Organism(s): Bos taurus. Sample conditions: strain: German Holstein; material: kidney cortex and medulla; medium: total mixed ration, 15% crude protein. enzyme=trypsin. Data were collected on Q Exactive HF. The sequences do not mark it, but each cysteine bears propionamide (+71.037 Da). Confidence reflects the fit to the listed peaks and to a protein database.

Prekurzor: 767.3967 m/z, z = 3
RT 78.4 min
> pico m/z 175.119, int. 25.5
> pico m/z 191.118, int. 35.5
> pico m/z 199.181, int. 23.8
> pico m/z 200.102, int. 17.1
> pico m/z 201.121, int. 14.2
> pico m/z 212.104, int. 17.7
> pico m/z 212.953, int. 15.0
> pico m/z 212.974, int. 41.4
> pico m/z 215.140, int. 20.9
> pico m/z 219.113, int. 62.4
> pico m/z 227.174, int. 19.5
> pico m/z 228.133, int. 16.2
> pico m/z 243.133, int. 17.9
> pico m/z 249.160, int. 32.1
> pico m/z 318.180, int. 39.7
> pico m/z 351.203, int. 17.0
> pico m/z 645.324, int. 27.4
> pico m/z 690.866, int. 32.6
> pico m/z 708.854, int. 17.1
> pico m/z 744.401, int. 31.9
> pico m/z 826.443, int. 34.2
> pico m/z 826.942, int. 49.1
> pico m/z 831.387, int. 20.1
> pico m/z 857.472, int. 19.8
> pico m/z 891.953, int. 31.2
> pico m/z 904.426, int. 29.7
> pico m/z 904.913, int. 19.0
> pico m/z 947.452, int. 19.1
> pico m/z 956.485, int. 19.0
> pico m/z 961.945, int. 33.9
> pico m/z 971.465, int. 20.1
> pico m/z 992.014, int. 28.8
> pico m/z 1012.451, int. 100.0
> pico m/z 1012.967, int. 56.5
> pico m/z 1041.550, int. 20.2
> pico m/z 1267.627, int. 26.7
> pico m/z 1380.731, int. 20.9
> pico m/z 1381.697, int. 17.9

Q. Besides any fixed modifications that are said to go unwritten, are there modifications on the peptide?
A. Yes; deamidation on Q5.

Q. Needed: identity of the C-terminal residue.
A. Arginine, i.e. R.

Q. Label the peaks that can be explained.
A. 175.12 y1 | 191.12 a2 | 199.18 int(LL-28) | 219.11 b2 | 227.17 int(LL) | 318.18 b3 | 645.32 y6 | 690.87 y13^2+ | 744.40 y7 | 826.44 y16^2+ | 826.94 y16^2+ isotope | 857.47 y8 | 891.95 y17^2+ | 956.49 y18^2+ | 992.01 y19^2+ | 1041.55 y20^2+ | 1267.63 y12 | 1380.73 y13

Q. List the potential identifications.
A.
* FAVAQ[Deamidated]MSALLDSAHLVASSPQR [good]

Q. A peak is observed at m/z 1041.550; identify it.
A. m/z 1041.550: y20^2+, the last 20 residues (VAQMSALLDSAHLVASSPQR), charge 2+.